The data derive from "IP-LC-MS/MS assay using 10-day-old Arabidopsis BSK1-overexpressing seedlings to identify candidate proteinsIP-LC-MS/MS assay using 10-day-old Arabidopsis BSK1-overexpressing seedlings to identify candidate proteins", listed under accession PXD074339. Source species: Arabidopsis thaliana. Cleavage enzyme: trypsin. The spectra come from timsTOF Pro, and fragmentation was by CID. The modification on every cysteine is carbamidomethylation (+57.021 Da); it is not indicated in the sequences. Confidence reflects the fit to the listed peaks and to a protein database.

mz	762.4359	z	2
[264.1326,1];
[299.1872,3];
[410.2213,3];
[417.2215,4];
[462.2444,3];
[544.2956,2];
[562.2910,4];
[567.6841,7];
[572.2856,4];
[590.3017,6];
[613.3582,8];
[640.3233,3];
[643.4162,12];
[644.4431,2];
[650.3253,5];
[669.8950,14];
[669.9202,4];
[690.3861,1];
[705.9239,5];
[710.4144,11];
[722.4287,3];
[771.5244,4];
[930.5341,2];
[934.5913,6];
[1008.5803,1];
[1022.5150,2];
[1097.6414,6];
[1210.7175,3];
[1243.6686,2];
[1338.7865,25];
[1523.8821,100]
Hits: {"NAIQYYKLEIIR": "almost certain"}
Mods: none; Formula: C71H114N18O19; Backbone bonds with an ion: 6 of 11; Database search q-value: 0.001; Observed mass: 1522.857 Da; Order not fixed by the main ion series: N1-A2, Y6-K7, L8-E9, I10-R12
Fragment matches:
[264.1326,1] (none);
[299.1872,3] (none);
[410.2213,3] (none);
[417.2215,4] (none);
[462.2444,3] (none);
[544.2956,2] (none);
[562.2910,4] (b9++);
[567.6841,7] (none);
[572.2856,4] (b5-H2O+);
[590.3017,6] (b5+);
[613.3582,8] (y9++);
[640.3233,3] (none);
[643.4162,12] (y5+);
[644.4431,2] (none);
[650.3253,5] (none);
[669.8950,14] (y10++);
[669.9202,4] (none);
[690.3861,1] (none);
[705.9239,5] (none);
[710.4144,11] (none);
[722.4287,3] (none);
[771.5244,4] (none);
[930.5341,2] (none);
[934.5913,6] (none);
[1008.5803,1] (none);
[1022.5150,2] (none);
[1097.6414,6] (y8+);
[1210.7175,3] (none);
[1243.6686,2] (none);
[1338.7865,25] (y10+);
[1523.8821,100] (none)